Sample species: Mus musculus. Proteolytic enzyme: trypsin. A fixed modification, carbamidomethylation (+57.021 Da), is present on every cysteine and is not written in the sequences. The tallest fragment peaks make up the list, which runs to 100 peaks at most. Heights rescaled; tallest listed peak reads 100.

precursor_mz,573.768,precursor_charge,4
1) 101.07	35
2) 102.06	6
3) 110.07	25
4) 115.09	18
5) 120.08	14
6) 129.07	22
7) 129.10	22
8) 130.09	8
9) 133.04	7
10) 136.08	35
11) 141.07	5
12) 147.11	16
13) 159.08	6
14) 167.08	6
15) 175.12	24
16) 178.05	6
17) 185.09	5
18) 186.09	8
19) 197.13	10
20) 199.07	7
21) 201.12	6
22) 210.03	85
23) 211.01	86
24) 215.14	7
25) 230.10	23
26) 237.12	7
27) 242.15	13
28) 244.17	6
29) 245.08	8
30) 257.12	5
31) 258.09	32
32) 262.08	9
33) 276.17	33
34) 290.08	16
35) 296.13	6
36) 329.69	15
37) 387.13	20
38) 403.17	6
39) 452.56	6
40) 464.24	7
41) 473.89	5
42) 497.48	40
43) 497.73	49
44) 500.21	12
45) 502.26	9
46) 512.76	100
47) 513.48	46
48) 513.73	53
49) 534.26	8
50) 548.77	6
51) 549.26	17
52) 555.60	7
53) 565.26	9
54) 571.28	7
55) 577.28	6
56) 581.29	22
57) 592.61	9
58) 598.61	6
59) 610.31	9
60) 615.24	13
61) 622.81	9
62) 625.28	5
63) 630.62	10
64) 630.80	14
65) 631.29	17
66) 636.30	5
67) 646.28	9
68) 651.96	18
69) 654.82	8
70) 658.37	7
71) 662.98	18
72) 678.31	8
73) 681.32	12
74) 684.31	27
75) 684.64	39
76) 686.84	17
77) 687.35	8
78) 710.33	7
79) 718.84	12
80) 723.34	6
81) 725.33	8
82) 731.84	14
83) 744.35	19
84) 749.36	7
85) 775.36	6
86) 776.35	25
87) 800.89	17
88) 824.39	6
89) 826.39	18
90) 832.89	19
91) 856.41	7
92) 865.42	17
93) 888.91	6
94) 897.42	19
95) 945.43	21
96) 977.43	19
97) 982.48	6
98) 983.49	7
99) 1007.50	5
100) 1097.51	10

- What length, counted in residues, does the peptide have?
  20 amino acid residues.

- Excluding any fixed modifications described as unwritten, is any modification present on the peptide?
  Yes (oxidation on M10).

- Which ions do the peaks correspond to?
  {"y9 2+": 512.76, "y17 4+ isotope": 513.73, "y17 4+": 513.48, "y17 3+ isotope": 684.64, "a2": 101.07, "y2": 276.17, "y17 3+": 684.31, "y13 2+": 776.35, "immonium H": 110.07, "y1": 175.12, "b2": 129.07, "y10 2+": 581.29, "y16-CH4SO 2+": 945.43, "internal-PCE": 387.13, "y14 2+": 832.89, "y16 2+": 977.43, "y15 2+": 897.42, "y13-CH4SO 2+": 744.35, "y16 3+": 651.96, "y15-CH4SO 2+": 865.42, "y12-CH4SO 2+": 686.84, "y14-CH4SO 2+": 800.89, "y5 2+": 329.69, "internal-PCELD": 615.24, "b3": 242.15, "y12 2+": 718.84, "y4": 502.26, "immonium C(cam)": 133.04, "y8 2+": 464.24, "y14 3+": 555.60, "y5": 658.37, "y15-NH3 2+": 888.91, "internal-CEL": 403.17, "immonium E": 102.06, "y15 3+": 598.61}

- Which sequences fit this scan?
  GALPCELDQM(+15.99)HPGPDRPETR
Confidence in the match: confident